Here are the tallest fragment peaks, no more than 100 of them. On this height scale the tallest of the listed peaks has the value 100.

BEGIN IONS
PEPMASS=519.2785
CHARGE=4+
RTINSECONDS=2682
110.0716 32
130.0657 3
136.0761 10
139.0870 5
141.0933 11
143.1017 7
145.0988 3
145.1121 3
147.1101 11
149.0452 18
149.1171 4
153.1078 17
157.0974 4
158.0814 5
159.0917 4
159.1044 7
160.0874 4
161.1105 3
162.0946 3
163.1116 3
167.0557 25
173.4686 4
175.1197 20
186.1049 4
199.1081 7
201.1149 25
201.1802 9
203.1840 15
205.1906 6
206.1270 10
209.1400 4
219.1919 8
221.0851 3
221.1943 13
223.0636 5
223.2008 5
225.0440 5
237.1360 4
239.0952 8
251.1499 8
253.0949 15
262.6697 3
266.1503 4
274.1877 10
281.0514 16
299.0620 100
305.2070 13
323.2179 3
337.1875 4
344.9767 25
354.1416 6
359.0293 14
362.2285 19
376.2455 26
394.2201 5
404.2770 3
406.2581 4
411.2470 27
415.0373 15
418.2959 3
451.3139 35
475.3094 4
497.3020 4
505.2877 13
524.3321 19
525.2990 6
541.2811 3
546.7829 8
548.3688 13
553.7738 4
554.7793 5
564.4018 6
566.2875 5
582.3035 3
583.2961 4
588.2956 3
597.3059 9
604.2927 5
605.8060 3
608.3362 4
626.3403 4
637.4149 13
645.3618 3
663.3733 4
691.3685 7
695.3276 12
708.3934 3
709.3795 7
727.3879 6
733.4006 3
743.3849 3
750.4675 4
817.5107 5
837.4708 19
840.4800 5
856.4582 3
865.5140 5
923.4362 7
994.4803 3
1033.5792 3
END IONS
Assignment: [iTRAQ8plex]-GYTTIHDTPM[Oxidation]LLHVR - near certain
Modified residues: an iTRAQ 8-plex tag on the N-terminus and oxidation on M10; Bond coverage: 12 of 14; Observed mass: 2073.085 Da
Fragment assignments: imm. H 110.0716, imm. Y 136.0761, y1 175.1197, y3++ 206.1270, y4++ 262.6697, y2 274.1877, int(HDT) 354.1416, b1 362.2285, y3-NH3 394.2201, y3 411.2470, a2 497.3020, y4 524.3321, b2 525.2990, b7++ 546.7829, b8-H2O++ 588.2956, b8++ 597.3059, b3-H2O 608.3362, b3 626.3403, y5 637.4149, b4-H2O 709.3795, b4 727.3879, y7-CH4SO 817.5107, b5 840.4800, y9-CH4SO 1033.5792

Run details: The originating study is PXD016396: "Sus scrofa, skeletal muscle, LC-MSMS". Species sampled: Sus scrofa domesticus. Sample conditions: run type: fraction series; strain: Duroc x Landrace x Large White crossbred; material: longissimus dorsi skeletal muscle; multiplexed diets: control (1.31% lysine), lysine deficiency (0.83% lysine), lysine rescue, pooled reference; fraction: 8. Digest: trypsin. For these measurements the instrument was Orbitrap Fusion and fragmentation was done by HCD.